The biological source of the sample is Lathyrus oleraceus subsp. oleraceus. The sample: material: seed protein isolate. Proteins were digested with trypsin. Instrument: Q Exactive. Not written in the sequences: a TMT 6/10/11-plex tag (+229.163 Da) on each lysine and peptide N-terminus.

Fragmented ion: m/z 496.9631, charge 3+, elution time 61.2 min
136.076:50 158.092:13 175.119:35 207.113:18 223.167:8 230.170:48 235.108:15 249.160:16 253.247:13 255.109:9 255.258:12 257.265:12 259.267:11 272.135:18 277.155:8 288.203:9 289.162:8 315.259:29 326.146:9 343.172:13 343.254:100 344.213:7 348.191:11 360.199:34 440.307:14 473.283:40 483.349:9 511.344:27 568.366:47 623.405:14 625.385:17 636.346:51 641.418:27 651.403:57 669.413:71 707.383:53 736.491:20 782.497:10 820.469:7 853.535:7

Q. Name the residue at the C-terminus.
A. Arginine [R].

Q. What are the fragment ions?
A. 175.119 = y1 | 289.162 = y2 | 360.199 = y3 | 473.283 = y4 | 636.346 = y5 | 707.383 = y6 | 820.469 = y7 | 343.254 = b1 | 440.307 = b2 | 511.344 = b3 | 568.366 = b4 | 669.413 = b5 | 782.497 = b6 | 853.535 = b7 | 158.092 = y1-NH3 | 272.135 = y2-NH3 | 343.172 = y3-NH3 | 651.403 = b5-H2O | 315.259 = a1 | 483.349 = a3 | 641.418 = a5 | 207.113 = internal AY-CO | 235.108 = internal AY | 249.160 = internal YL-CO | 277.155 = internal YL | 348.191 = internal IAY | 136.076 = Imm-Y | 230.170 = tag ion

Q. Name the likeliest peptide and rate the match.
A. LPAGTIAYLANR
Est. probability: 99%
Runners-up: n/a

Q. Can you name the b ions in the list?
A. b1, b2, b3, b4, b5, b6 and b7.

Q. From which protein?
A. Cupin type-1 domain-containing protein (KIW84_033460, A0A9D5B356, Pisum sativum), residues 123 to 134; number of other genes with the same peptide: 8.